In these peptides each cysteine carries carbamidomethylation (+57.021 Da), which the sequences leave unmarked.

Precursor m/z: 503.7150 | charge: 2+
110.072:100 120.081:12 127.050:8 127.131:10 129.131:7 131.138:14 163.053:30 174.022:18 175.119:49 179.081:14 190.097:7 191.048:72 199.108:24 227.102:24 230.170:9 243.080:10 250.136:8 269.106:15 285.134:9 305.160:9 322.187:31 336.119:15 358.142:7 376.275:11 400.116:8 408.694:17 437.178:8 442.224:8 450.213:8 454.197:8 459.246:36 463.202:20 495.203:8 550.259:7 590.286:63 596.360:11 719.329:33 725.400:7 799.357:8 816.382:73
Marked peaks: y1 +R = 175.119, y2 +F = 322.187, y3 +H = 459.246, y4 +M = 590.286, y5 +E = 719.329, y6 +P = 816.382, y6++ = 408.694, b1 +(+43.01)-M(+15.99) = 191.048, y2-NH3 = 305.160, y3-NH3 = 442.224, y6-NH3 = 799.357, a1 = 163.053, parent-NH3++ = 495.203, internal PE-CO = 199.108, internal PE = 227.102, internal MH = 269.106, internal HF = 285.134, internal PEM = 358.142, imm. H = 110.072, imm. F = 120.081
ID: (+43.01)-M(+15.99)PEMHFR
Probability: 99%
Monoisotopic mass: 1005.4161 Da
Taxon: Homo sapiens
Observed mass: 1005.415 Da

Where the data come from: The sample derives from Homo sapiens. FASP tryptic digestion, TMT-10plex labelling, pooled and separated by HiRIEF isoelectric focusing (IPG strips), fractions run on nano C18 LC with Q Exactive, HCD MS/MS top 5. Sample conditions: strain: U1810; material: lung cancer cell line cells; time: 32 h after transfection; method: TMT-10plex, HiRIEF, Q Exactive. Enzyme: trypsin. Fragment ions were generated by HCD.